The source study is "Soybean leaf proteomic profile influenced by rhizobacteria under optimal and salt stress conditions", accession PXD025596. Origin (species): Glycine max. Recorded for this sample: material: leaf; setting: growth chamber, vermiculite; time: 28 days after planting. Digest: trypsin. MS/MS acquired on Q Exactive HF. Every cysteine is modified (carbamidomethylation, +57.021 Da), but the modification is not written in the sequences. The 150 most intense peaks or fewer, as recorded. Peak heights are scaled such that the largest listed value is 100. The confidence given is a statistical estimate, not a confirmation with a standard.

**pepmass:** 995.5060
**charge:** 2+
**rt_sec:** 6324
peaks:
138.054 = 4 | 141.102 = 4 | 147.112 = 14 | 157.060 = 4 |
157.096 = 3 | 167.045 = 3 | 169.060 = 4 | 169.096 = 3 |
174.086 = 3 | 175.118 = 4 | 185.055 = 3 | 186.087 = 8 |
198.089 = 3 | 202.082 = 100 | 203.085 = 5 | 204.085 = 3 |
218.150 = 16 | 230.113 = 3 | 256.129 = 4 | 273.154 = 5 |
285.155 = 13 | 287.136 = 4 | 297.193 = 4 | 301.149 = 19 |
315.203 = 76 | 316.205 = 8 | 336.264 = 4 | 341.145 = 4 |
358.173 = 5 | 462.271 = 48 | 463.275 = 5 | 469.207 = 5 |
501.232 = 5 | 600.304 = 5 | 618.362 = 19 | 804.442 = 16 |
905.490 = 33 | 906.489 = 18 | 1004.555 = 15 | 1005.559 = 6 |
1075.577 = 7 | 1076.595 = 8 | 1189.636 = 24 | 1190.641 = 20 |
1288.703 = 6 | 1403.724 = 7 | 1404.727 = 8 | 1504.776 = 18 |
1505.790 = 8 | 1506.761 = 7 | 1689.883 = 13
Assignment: SNVGQTDVNAVTWGVFPAK (99%)
Chemical formula: C89H136N24O28
Theoretical neutral mass: 1988.9956 Da
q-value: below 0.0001
Measured neutral mass: 1988.997 Da
Peak identities:
ion	m/z
y1	147.11
y2	218.15
y3	315.20
y4	462.27
y6	618.36
y7	804.44
y8	905.49
y9	1004.56
y11	1189.64
y12	1288.70
y13	1403.72
y14	1504.78
b2	202.08
b3	301.15
b4	358.17
y3-H2O	297.19
b2-NH3	185.06
b4-NH3	341.15
b5-NH3	469.21
a2	174.09
a3	273.15
int PA-CO	141.10
int VG	157.10
int PA	169.10
int GQ	186.09
int QT	230.11
int VGQ	285.16
int GQT	287.14
b2 iso1	203.09
y3 iso1	316.21
y4 iso1	463.28
y8 iso1	906.49
y9 iso1	1005.56
y11 iso1	1190.64
y13 iso1	1404.73
y14 iso1	1505.79